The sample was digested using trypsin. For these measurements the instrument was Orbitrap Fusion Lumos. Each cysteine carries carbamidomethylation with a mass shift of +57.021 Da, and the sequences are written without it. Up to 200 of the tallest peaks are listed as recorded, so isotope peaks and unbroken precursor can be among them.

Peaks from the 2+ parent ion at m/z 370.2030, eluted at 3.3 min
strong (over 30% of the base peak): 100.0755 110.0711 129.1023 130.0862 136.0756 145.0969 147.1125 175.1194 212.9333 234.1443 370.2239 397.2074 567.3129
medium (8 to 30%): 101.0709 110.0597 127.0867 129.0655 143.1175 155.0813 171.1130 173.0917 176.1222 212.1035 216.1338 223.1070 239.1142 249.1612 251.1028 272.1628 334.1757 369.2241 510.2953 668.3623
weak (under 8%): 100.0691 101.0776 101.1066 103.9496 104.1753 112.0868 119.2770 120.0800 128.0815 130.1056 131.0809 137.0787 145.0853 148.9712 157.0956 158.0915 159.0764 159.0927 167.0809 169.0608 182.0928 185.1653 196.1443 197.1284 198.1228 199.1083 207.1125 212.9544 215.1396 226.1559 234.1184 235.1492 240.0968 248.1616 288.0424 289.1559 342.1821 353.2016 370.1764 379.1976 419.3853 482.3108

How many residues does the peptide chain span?
7 amino acid residues.

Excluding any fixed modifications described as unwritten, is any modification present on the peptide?
No.

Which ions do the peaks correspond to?
147.1125 y1 +K, 234.1443 y2 +S, 397.2074 y3 +Y, 510.2953 y4 +I, 567.3129 y5 +G, 668.3623 y6 +T, 173.0917 b2 +AT, 129.1023 y1-H2O, 130.0862 y1-NH3, 216.1338 y2-H2O, 379.1976 y3-H2O, 155.0813 b2-H2O, 212.1035 b3-H2O, 145.0969 a2, 131.0809 internal-TG-CO, 143.1175 internal-GI-CO, 159.0764 internal-TG, 171.1130 internal-GI, 223.1070 internal-YS-CO, 251.1028 internal-YS, 334.1757 internal-GIY, 101.1066 imm. K, 136.0756 imm. Y, 130.1056 y1-H2O 13C, 137.0787 imm. Y 13C, 235.1492 y2 13C

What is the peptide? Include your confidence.
ATGIYSK
P(correct): 99%

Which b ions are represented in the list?
b2.

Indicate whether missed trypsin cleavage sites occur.
No.